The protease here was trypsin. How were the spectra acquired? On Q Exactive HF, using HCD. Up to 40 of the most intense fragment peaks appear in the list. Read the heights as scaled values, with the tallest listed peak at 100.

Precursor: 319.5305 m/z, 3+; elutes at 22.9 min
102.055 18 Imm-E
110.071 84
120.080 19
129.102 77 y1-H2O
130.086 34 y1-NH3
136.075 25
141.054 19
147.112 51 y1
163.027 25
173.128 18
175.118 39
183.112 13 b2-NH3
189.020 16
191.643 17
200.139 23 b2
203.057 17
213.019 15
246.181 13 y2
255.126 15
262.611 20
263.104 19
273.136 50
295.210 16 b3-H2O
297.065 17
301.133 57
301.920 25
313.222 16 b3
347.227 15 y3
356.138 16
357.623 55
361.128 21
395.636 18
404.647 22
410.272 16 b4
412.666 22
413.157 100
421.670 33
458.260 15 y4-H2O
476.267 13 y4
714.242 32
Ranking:
1. AKLPAETVK 99%
Explained intensity: 28%
Bond coverage: 7 of 8
Residues the ladder does not order: A1-K2